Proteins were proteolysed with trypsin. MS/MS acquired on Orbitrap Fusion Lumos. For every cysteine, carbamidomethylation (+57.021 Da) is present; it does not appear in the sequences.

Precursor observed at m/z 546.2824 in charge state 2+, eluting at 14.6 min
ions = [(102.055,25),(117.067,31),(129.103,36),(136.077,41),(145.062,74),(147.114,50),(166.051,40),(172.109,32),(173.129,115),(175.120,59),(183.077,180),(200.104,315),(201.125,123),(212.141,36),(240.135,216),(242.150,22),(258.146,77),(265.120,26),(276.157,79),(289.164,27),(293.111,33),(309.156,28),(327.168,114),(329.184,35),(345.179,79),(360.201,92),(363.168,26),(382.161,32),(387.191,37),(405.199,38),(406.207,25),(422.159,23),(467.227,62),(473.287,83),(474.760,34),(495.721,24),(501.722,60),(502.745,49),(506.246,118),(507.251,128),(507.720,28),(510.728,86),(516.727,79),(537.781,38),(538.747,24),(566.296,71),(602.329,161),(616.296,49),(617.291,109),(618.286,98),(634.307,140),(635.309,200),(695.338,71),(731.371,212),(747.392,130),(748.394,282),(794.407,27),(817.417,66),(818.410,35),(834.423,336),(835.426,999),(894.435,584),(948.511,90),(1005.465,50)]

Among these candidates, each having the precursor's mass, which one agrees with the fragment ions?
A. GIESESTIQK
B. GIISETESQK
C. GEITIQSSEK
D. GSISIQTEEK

D.

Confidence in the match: near certain, 99%
Fragment matches:
* 102.055 = E immonium
* 117.067 = a2
* 129.103 = y1-H2O
* 145.062 = b2
* 147.114 = y1
* 240.135 = b3-H2O
* 258.146 = b3
* 276.157 = y2
* 327.168 = b4-H2O
* 329.184 = SIQ internal
* 345.179 = b4
* 387.191 = y3-H2O
* 405.199 = y3
* 506.246 = y4
* 616.296 = y5-H2O
* 634.307 = y5
* 747.392 = y6
* 834.423 = y7